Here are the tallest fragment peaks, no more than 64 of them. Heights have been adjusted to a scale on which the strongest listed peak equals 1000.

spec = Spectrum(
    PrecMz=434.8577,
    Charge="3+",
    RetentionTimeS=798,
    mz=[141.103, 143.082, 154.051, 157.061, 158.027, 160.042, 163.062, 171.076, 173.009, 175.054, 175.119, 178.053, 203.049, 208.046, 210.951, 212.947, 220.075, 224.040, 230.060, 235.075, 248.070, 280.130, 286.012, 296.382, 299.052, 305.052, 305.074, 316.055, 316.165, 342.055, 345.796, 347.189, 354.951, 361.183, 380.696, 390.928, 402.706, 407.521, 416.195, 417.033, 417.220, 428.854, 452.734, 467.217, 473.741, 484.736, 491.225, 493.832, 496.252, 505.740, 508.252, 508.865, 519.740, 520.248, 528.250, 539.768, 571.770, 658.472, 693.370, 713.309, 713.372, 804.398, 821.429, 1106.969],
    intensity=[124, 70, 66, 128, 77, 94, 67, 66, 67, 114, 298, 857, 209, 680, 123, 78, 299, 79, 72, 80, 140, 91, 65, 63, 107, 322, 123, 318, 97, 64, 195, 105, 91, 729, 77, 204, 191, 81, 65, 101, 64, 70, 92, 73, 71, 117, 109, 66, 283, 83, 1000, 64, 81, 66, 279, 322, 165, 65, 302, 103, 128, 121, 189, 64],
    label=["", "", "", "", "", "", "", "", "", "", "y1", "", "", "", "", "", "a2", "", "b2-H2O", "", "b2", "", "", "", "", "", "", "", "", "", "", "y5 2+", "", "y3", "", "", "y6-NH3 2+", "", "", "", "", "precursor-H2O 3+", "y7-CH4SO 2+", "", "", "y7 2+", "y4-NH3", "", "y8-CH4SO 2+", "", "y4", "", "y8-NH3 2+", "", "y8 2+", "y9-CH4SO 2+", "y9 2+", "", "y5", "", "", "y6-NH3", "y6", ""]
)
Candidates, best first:
1) C(cam)SSM(ox)QK(cam)FGER (probable, 90%)
Modifications: carbamidomethylation on C1, oxidation on M4 and carbamidomethylation on K6 | Monoisotopic mass: 1301.5493 Da | Share of listed intensity explained: 46% | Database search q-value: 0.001 | Species: Mus musculus | Observed mass: 1301.551 Da

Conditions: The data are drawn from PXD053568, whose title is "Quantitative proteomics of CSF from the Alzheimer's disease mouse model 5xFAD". The analysed material came from Mus musculus. Experimental condition: material: cerebrospinal fluid. Digestion was done with trypsin. The measurements used Q Exactive HF as the mass spectrometer and HCD for fragmentation.